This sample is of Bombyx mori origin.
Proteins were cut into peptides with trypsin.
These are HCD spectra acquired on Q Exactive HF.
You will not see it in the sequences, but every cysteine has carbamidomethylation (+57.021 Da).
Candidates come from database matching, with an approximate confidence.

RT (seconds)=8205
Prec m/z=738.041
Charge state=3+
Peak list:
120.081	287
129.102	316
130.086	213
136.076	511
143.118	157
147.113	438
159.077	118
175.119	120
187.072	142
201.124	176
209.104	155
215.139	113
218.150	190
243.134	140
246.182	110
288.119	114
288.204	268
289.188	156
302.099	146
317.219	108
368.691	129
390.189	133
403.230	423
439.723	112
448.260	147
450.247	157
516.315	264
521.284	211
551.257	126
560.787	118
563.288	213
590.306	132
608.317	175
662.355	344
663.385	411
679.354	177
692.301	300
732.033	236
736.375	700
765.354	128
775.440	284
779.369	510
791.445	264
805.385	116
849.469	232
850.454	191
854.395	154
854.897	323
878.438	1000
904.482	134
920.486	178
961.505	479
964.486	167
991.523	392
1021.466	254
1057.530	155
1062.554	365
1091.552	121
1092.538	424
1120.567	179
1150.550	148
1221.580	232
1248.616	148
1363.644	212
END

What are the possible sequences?
1. HAAGLASAGIDGETGEIVDMAVK (0.99)

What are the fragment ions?
mz,ion
147.113,y1
246.182,y2
317.219,y3
448.260,y4
563.288,y5
662.355,y6
775.440,y7
904.482,y8
961.505,y9
1062.554,y10
1248.616,y12
1363.644,y13
209.104,b2
450.247,b5
521.284,b6
608.317,b7
679.354,b8
736.375,b9
368.691,b9++
964.486,b11
1150.550,b13
129.102,y1-H2O
130.086,y1-NH3
590.306,b7-H2O
732.033,precursor-H2O+++
288.119,int(GET)
302.099,int(DGE)